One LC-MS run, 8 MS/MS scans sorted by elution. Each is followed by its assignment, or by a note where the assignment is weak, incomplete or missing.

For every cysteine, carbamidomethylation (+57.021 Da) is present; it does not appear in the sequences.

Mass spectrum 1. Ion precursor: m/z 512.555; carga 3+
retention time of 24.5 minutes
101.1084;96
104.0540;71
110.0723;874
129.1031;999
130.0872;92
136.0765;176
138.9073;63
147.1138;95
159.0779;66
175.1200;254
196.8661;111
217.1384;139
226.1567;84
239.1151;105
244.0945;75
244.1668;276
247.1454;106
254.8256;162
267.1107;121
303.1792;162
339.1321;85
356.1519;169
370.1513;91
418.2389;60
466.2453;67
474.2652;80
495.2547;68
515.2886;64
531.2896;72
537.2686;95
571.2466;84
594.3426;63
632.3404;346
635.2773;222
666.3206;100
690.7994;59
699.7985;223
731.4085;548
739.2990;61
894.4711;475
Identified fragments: no assignments
Putative peptide: no reliable match

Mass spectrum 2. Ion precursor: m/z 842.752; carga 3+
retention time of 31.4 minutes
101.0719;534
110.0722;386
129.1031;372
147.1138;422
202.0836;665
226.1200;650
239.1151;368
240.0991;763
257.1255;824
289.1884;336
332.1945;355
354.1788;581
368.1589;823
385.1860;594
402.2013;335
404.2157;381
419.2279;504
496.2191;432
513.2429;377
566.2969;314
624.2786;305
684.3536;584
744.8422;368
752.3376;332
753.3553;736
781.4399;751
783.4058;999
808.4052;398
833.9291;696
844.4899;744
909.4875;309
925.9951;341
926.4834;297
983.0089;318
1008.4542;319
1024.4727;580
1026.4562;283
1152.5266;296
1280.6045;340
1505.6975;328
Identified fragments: 783.4058 is y14++ | 257.1255 is internal ANA | 781.4399 is y7+ | 833.9291 is y15++ | 202.0836 is b2+ | 684.3536 is y12++ | 101.0719 is Imm-Q | 110.0722 is Imm-H | 925.9951 is y17++ | 983.0089 is y18++ | 909.4875 is y8+
Putative peptide: SNSNSANALTPTPSHHQPAHSITR selected as M+1
Probability correct: 0.90
Other candidates: nothing close
Explained intensity: 33%
Bonds covered: 8 of 23
Taxon: Candida albicans

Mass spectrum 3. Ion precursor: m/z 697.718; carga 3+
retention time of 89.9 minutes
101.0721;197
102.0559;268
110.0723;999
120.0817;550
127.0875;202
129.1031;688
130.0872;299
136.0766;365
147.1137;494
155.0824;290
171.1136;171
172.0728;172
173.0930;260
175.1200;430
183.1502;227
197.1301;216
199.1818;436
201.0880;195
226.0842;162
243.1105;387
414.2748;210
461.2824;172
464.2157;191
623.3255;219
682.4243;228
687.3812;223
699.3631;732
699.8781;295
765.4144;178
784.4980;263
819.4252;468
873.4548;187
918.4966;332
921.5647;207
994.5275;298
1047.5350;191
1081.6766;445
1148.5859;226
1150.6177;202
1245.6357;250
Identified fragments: 110.0723 is Imm-H | 129.1031 is y1-H2O+ | 147.1137 is y1+ | 130.0872 is y1-NH3+ | 102.0559 is a1+ | 784.4980 is y8+ | 414.2748 is y4+ | 921.5647 is y9+ | 461.2824 is y9++ | 226.0842 is b2-H2O+
Putative peptide: ENNKDLVENIHAVSIGPLK selected as M+1
Probability correct: 0.60
Other candidates: nothing close

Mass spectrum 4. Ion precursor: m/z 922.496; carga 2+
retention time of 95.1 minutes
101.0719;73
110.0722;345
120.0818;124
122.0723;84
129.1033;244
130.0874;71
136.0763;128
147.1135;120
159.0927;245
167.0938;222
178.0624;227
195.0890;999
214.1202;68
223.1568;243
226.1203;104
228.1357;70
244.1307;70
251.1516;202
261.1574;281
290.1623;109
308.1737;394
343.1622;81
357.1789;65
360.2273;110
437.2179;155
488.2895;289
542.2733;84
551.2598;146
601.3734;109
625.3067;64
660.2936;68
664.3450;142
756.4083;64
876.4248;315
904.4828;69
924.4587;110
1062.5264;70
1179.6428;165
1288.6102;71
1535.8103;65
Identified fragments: 195.0890 is b2+ | 308.1737 is b3+ | 110.0722 is Imm-H | 488.2895 is y5+ | 261.1574 is y2+ | 129.1033 is y1-H2O+ | 223.1568 is internal HL-CO | 167.0938 is a2+ | 251.1516 is internal HL | 1179.6428 is y11+ | 437.2179 is b4+ | 551.2598 is b5+ | 664.3450 is b6+ | 136.0763 is Imm-Y | 147.1135 is y1+ | 360.2273 is y3+ | 290.1623 is b3-H2O+ | 601.3734 is y6+ | 130.0874 is y1-NH3+ | 228.1357 is internal NI | 244.1307 is y2-NH3+ | 214.1202 is internal VN | 1535.8103 is y14+ | 357.1789 is internal LEN
Putative peptide: GHLENISYNTLIGAVNK selected as M+1
Probability correct: 0.99
Other candidates: nothing close
Explained intensity: 72%
Bonds covered: 10 of 16
Taxon: Candida albicans

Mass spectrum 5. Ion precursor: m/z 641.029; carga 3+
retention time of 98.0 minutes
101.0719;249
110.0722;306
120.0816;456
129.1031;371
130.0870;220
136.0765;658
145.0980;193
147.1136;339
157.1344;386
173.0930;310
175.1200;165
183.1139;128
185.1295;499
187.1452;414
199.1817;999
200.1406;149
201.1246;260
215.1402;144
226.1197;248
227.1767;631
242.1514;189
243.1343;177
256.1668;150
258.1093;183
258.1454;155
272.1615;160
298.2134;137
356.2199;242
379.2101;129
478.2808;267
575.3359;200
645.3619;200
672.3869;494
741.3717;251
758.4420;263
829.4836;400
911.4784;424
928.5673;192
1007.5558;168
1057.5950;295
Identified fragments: 136.0765 is Imm-Y | 185.1295 is b2+ | 157.1344 is a2+ | 129.1031 is y1-H2O+ | 147.1136 is y1+ | 110.0722 is Imm-H | 201.1246 is y2-NH3+ | 101.0719 is Imm-Q | 130.0870 is y1-NH3+ | 272.1615 is y5-NH3++ | 200.1406 is y2-H2O+ | 298.2134 is b3+
Putative peptide: IAIIQYSTYGHITQLAK selected as M+1
Probability correct: 0.45
Other candidates: nothing close

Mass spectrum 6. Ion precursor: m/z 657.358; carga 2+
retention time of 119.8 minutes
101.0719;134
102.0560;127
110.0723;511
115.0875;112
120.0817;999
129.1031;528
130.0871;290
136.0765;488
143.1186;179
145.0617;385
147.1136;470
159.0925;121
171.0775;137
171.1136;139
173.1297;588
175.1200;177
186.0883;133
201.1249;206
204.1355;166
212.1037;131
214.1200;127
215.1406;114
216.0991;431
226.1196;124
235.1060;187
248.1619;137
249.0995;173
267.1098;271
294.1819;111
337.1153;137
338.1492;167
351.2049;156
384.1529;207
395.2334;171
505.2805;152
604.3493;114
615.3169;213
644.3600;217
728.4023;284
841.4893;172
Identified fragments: 120.0817 is Imm-F | 129.1031 is y1-H2O+ | 136.0765 is Imm-Y | 147.1136 is y1+ | 216.0991 is b3+ | 145.0617 is b2+ | 130.0871 is y1-NH3+ | 728.4023 is y6+ | 615.3169 is y5+ | 384.1529 is b5-NH3+ | 143.1186 is internal LG-CO | 841.4893 is y7+ | 395.2334 is y3+ | 171.1136 is internal LG | 248.1619 is y2+ | 186.0883 is internal AN
Putative peptide: SGAANAILGYFTK selected as M+1
Probability correct: 0.90
Other candidates: nothing close
Explained intensity: 54%
Bonds covered: 8 of 12
Taxon: Candida albicans

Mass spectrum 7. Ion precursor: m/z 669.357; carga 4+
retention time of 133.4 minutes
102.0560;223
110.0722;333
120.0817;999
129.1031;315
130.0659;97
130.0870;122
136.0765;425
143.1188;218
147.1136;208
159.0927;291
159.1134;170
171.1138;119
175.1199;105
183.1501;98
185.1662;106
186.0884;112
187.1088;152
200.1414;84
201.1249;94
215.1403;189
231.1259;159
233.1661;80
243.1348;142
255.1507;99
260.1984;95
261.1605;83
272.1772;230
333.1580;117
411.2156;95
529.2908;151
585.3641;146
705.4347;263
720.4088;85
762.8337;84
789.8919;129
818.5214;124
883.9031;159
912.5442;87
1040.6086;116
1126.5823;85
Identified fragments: 120.0817 is Imm-F | 136.0765 is Imm-Y | 110.0722 is Imm-H | 129.1031 is y1-H2O+ | 705.4347 is y6+ | 102.0560 is Imm-E | 147.1136 is y1+ | 789.8919 is b13++ | 818.5214 is y7+ | 130.0870 is y1-NH3+ | 333.1580 is internal GQF | 260.1984 is y2+ | 411.2156 is b3-H2O+
Putative peptide: YKHPDFTPIHVNEFEIGQFLLK selected as M+2
Probability correct: 0.60
Other candidates: nothing close

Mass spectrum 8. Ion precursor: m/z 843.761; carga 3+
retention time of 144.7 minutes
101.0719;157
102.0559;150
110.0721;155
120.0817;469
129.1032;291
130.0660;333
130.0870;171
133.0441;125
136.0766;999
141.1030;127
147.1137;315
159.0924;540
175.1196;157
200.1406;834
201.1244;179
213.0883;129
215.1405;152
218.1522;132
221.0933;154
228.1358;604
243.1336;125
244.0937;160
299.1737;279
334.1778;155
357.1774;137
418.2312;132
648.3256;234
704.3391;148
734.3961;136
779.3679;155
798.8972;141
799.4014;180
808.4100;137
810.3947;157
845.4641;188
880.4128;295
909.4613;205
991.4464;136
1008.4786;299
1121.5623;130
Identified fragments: 136.0766 is Imm-Y | 120.0817 is Imm-F | 799.4014 is y14++ M+1 | 810.3947 is y6+ | 175.1196 is y1+ | 334.1778 is b3+ | 110.0721 is Imm-H | 221.0933 is b2+ | 102.0559 is Imm-E | 798.8972 is y14++ | 357.1774 is internal INE
Putative peptide: YGLINEIEPGATEAFIYFHSTR selected as M+1
Probability correct: 0.60
Other candidates: nothing close

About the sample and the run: Biological source: Candida albicans. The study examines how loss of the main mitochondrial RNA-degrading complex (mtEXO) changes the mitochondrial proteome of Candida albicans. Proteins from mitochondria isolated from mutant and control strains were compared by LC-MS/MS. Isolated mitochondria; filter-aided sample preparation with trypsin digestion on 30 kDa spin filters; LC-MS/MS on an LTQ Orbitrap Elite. Conditions of this sample: material: isolated mitochondria; extract: FASP trypsin digest. Digestion of the proteins employed trypsin. MS2 spectra: HCD, acquired on LTQ Orbitrap Elite.